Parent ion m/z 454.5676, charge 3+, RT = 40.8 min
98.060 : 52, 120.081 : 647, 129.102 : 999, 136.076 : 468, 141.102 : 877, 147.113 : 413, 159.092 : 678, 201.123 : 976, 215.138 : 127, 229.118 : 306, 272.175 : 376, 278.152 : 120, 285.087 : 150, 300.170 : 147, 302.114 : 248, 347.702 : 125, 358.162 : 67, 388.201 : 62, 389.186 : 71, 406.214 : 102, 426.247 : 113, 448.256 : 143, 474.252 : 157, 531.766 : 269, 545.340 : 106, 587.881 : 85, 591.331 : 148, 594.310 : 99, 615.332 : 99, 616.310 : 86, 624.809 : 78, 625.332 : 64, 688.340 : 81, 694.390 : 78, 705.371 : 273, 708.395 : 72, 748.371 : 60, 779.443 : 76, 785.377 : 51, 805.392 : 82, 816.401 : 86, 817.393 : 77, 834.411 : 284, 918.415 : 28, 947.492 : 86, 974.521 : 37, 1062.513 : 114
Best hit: LWDLENGKQMK
Confidence: 99%
Calculated monoisotopic mass: 1360.6809 Da
Precursor error: +0.0 ppm
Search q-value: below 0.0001
From protein: Superkiller complex protein 8 (Skic8, Q9ERF3)
Species: Mus musculus
Labelled peaks: 129.102 y1-H2O+ | 147.113 y1+ | 159.092 imm(W) | 272.175 a2+ | 278.152 y2+ | 300.170 b2+ | 358.162 DLE internal | 388.201 y3-H2O+ | 389.186 y3-NH3+ | 406.214 y3+ | 474.252 y8++ | 531.766 y9++ | 591.331 y5+ | 624.809 y10++ | 688.340 y6-NH3+ | 705.371 y6+ | 816.401 y7-H2O+ | 817.393 y7-NH3+ | 834.411 y7+ | 947.492 y8+ | 1062.513 y9+

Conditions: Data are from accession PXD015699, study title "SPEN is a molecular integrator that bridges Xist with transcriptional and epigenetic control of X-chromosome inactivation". Sample organism: Mus musculus. Experimental condition: material: nuclear extract; extract: GFP-trap immunoprecipitate. Digested with trypsin. Instrument used: Q Exactive HF-X. Fragmentation used: HCD.